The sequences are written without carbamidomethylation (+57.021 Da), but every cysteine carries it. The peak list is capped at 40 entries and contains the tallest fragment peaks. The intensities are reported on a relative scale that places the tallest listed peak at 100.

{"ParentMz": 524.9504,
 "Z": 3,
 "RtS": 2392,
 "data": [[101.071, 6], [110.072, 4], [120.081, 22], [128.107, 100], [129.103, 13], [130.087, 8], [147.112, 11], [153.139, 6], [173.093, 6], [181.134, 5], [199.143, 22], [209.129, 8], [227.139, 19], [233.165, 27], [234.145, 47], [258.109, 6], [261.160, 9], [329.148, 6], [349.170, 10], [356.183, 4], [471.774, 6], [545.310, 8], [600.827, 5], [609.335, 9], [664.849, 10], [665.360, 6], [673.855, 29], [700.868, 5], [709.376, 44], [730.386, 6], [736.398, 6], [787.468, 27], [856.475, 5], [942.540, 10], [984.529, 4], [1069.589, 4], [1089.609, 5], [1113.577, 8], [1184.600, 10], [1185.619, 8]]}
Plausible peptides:
* [Acetyl]-LAEQFPRQVLDSK	99%
Modifications: acetylation on the N-terminus
Elemental formula: C70H113N19O22
Theoretical neutral mass: 1571.8308 Da
Precursor mass error: -0.9 ppm
Protein's organism: Homo sapiens
Precursor neutral mass: 1571.829 Da
Order taken from the database: P6-L10
Matched peaks: a1 at 128.11, y2 at 234.15, y12²⁺ at 709.38, y11²⁺ at 673.86, immonium F at 120.08, a2 at 199.14, b2 at 227.14, y1-H2O at 129.10, y1 at 147.11, y3 at 349.17, y8 at 942.54, y11-H2O²⁺ at 664.85, y10²⁺ at 609.34, y1-NH3 at 130.09, y9²⁺ at 545.31, b2-H2O at 209.13, y8²⁺ at 471.77, internal AEQ at 329.15, internal EQ at 258.11, immonium Q at 101.07, y9 at 1089.61, y10-NH3²⁺ at 600.83, y12-NH3²⁺ at 700.87, b3 at 356.18

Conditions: The sample material stems from Homo sapiens. Cleaved with trypsin. Tandem mass spectra were obtained by HCD.